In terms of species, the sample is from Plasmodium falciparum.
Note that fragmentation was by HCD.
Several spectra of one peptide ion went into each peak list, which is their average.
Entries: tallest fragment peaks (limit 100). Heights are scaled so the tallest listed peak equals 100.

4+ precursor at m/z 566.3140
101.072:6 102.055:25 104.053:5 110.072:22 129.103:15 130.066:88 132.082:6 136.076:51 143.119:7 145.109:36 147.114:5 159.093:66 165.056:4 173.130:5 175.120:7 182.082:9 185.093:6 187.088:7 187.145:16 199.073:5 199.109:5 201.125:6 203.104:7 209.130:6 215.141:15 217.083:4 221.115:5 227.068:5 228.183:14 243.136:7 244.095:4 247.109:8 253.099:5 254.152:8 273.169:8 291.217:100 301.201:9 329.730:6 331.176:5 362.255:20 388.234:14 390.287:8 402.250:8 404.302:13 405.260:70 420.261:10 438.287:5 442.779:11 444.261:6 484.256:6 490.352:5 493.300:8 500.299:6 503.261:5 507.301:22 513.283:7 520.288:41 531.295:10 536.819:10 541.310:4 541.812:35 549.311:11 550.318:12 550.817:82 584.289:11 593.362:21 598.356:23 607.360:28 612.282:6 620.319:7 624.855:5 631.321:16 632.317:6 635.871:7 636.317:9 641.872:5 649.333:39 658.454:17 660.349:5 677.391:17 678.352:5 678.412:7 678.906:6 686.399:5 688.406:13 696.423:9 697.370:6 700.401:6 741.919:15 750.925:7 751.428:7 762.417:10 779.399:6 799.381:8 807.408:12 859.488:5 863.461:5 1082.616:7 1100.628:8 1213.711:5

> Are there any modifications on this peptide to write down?
Yes, it is modified: an iTRAQ 4-plex tag on the N-terminus, an iTRAQ 4-plex tag on K3 and an iTRAQ 4-plex tag on K15.

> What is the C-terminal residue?
Residue: lysine (K).

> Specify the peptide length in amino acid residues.
Number of residues: 15.

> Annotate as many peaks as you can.
- y1 +K[iTRAQ4plex], 291.217
- y2 +N, 405.260
- y3 +D, 520.288
- y4 +E, 649.333
- y5 +L, 762.417
- y6 +T, 863.461
- b1 +[iTRAQ4plex]-Q, 273.169
- b3 +IK[iTRAQ4plex], 658.454
- b3++, 329.730
- b5++ +PE, 442.779
- b6++ +E, 507.301
- b7 +S, 1100.628
- b7++, 550.817
- b8 +I, 1213.711
- b8++, 607.360
- b9++ +W, 700.401
- b10++ +T, 750.925
- y2-NH3, 388.234
- y3-NH3, 503.261
- y4-H2O, 631.321
- b7-H2O, 1082.616
- b7-H2O++, 541.812
- b8-H2O++, 598.356
- b10-H2O++, 741.919
- internal SI-CO, 173.130
- internal TL-CO, 187.145
- internal ES-H2O, 199.073
- internal SI, 201.125
- internal TL, 215.141
- internal ES, 217.083
- internal LE, 243.136
- imm Q, 101.072
- imm E, 102.055
- imm W, 159.093
- whole tag, 145.109
- y4-H2O isotope, 632.317
- b10++ isotope, 751.428

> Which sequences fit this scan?
[iTRAQ4plex]-QIK[iTRAQ4plex]PEESIWTLEDNK[iTRAQ4plex]
Probability correct: 99%

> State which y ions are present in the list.
y1, y2, y3, y4, y5 and y6.